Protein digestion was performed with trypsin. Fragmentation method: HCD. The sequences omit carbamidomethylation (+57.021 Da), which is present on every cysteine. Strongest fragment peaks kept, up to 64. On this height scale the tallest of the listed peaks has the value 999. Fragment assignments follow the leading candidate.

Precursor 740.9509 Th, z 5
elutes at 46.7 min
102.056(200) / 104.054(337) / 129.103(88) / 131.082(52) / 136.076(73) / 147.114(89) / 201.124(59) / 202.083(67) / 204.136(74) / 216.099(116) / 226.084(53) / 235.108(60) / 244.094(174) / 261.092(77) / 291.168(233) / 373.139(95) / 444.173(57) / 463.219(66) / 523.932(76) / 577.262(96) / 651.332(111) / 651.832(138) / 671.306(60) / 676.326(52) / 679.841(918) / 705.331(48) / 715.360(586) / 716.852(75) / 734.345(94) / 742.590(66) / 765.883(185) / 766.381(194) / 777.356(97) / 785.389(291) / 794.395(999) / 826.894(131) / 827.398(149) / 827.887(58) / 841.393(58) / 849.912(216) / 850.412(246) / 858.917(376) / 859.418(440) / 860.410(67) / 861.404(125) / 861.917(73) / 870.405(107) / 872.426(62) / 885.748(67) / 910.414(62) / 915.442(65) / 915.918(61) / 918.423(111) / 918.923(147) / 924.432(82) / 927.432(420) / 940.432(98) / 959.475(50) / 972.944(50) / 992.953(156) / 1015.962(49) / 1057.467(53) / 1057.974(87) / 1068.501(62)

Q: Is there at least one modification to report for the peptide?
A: No modifications to list.

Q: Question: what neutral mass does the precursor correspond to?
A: (m/z − 1.00728) × 5 = 3699.718 Da.

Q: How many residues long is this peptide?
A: Residue count: 36.

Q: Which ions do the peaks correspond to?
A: 102.056 imm E; 104.054 imm M; 129.103 y1-H2O; 147.114 y1; 202.083 internal NS; 204.136 y2; 216.099 a2; 226.084 b2-H2O; 244.094 b2; 261.092 internal ME; 291.168 y3; 373.139 b3; 444.173 b4; 463.219 y5; 577.262 y6; 651.332 y13^2+; 651.832 y13^2+ M+1; 671.306 b6; 676.326 y7; 679.841 y14^2+; 715.360 y15^2+; 765.883 y16^2+; 766.381 y16^2+ M+1; 777.356 b14^2+; 785.389 y17-H2O^2+; 794.395 y17^2+; 826.894 b15^2+; 827.398 b15^2+ M+1; 849.912 y18-H2O^2+; 850.412 y18-NH3^2+; 858.917 y18^2+; 859.418 y18^2+ M+1; 861.404 b16-H2O^2+; 870.405 b16^2+; 915.442 y19-H2O^2+; 915.918 y19-NH3^2+; 918.423 b17-H2O^2+; 918.923 b17-NH3^2+; 924.432 y19^2+; 927.432 b17^2+; 959.475 y10; 972.944 y20-NH3^2+; 992.953 b18^2+; 1015.962 y21-H2O^2+; 1057.467 b19^2+; 1057.974 b19^2+ M+1

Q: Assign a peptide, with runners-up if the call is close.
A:
#1 NEEAQVHDKLNSGMVSNMEGTAGGERPSVVNGDSGK - confident